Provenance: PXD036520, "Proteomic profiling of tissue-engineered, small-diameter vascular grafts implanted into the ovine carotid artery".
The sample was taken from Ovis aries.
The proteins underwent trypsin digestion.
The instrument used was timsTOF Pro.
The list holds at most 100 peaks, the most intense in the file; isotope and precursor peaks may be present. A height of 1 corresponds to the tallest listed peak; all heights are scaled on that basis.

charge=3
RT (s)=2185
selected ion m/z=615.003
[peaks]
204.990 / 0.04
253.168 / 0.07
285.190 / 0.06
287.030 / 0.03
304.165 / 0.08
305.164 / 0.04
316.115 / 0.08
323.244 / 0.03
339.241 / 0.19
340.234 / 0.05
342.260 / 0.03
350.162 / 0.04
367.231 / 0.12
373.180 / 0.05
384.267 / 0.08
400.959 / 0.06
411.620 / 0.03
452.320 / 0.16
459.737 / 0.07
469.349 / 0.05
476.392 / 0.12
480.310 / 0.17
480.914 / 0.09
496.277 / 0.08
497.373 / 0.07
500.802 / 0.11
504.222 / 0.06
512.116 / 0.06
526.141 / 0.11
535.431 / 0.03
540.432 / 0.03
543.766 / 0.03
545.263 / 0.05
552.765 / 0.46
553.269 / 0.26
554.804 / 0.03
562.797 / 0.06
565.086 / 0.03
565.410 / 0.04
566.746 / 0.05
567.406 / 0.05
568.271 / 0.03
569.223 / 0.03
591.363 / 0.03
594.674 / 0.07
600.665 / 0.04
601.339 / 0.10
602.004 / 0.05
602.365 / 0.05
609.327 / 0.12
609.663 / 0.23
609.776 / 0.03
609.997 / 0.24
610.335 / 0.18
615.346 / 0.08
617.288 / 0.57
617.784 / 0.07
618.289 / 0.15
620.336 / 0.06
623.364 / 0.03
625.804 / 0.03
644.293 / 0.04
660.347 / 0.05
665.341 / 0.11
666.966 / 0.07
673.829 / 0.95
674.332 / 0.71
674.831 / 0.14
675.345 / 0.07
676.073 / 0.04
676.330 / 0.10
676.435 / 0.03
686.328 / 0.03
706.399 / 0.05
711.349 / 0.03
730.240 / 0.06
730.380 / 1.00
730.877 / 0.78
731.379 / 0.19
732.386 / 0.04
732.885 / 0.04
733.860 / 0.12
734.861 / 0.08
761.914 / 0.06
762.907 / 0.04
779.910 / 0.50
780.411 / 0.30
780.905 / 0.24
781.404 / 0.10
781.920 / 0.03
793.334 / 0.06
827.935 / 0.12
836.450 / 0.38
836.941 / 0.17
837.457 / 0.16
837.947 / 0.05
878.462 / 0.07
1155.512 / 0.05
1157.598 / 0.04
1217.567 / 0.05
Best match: K(+43.01)LVILEGELERSEER
Certainty: fairly high
Mods: carbamylation on K1 | Formula: C78H135N23O28 | Intensity explained: 64% | Bonds covered: 9 of 14 | Measured neutral mass: 1841.987 Da
Fragment ions: y2 304.165 | y5 676.330 | y7++ 459.737 | y9++ 552.765 | y10++ 617.288 | y11++ 673.829 | y12++ 730.380 | y13++ 779.910 | y14++ 836.450 | b2 285.190 | b3 384.267 | y9-H2O++ 543.766 | y14-NH3++ 827.935 | b3-NH3 367.231 | b4-NH3 480.310 | b13-NH3++ 761.914 | precursor-NH3+++ 609.327 | internal-EGE 316.115 | y9++ iso1 553.269 | precursor-NH3+++ iso1 609.663 | precursor-NH3+++ iso2 609.997 | precursor-NH3+++ iso3 610.335 | y10++ iso1 617.784 | y11++ iso1 674.332 | y11++ iso2 674.831 | y12++ iso1 730.877 | y12++ iso2 731.379 | y13++ iso1 780.411